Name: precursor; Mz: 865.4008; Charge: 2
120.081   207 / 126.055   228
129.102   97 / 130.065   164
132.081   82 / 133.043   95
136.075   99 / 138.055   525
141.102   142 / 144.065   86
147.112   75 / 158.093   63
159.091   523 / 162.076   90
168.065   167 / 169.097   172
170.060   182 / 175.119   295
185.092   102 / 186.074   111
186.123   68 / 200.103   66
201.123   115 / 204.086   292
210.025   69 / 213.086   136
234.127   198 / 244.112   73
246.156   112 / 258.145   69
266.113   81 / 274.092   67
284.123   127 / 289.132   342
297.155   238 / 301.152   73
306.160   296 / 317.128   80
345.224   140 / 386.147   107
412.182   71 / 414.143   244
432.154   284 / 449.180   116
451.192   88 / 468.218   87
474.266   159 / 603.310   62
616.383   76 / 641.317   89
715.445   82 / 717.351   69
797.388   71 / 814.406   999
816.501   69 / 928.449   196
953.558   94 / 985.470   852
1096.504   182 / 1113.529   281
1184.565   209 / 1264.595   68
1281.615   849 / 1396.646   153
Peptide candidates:
* WFDPAQGNPNEEVAR (prob. 99%)
Modifications: none
Explained intensity: 60%
Cleavages seen: 13 of 14
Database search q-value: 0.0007
Organism: Homo sapiens
Order taken from the database: W1-F2
Fragment assignments: 814.406 -> y7 | 985.470 -> y9 | 1281.615 -> y12 | 159.091 -> imm W | 306.160 -> a2 | 175.119 -> y1 | 1113.529 -> y10 | 297.155 -> PAQ internal | 1184.565 -> y11 | 120.081 -> imm F | 928.449 -> y8 | 1096.504 -> y10-NH3 | 169.097 -> PA internal | 474.266 -> y4 | 1396.646 -> y13 | 141.102 -> PA-CO internal | 345.224 -> y3 | 213.086 -> DP internal | 284.123 -> DPA internal | 449.180 -> b3 | 246.156 -> y2 | 185.092 -> DP-CO internal | 641.317 -> y12^2 | 468.218 -> PAQGN internal | 412.182 -> DPAQ internal | 717.351 -> y6 | 1264.595 -> y12-NH3 | 200.103 -> AQ internal | 158.093 -> y1-NH3 | 603.310 -> y5

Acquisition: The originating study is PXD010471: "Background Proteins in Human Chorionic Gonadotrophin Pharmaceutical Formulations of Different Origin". The material is from Homo sapiens. The peptides result from digestion with trypsin. Which instrument and fragmentation? Q Exactive and HCD.